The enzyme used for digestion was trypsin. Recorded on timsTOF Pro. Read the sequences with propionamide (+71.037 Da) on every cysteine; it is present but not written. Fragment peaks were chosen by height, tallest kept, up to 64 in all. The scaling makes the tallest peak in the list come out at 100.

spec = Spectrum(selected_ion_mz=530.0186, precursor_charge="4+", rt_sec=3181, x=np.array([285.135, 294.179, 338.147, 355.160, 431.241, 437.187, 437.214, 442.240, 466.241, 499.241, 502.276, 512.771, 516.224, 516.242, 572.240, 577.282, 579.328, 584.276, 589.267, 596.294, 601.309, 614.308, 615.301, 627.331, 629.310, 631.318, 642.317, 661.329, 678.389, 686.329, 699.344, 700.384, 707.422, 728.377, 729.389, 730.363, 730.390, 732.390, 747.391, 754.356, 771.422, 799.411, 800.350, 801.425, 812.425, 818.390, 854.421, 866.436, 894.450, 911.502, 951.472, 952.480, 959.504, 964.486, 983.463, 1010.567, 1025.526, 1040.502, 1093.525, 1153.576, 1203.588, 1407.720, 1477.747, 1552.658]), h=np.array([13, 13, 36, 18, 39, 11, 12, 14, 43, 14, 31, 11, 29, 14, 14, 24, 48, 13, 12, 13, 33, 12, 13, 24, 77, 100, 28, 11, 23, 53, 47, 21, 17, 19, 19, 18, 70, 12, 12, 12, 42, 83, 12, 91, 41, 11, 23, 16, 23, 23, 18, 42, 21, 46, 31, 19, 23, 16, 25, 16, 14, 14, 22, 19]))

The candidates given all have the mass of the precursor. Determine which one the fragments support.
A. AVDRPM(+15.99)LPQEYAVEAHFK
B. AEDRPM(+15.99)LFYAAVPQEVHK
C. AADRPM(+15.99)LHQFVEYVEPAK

The answer is A, AVDRPM(+15.99)LPQEYAVEAHFK. The b and y ion matches total 14 for A, 2 for B and 1 for C.

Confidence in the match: high, 99%
Ion assignments: 631.318 [y5] | 801.425 [y7] | 799.411 [b7] | 730.390 [y6] | 686.329 [b6] | 964.486 [y8] | 431.241 [y3] | 338.147 [internal EAH] | 502.276 [y4] | 516.224 [internal DRPM(+15.99)] | 1093.525 [y9] | 577.282 [b10^2] | 355.160 [internal PQE] | 1153.576 [b10] | 1203.588 [y10-18] | 442.240 [b4] | 294.179 [y2] | 437.214 [internal VEAH] | 512.771 [b9^2]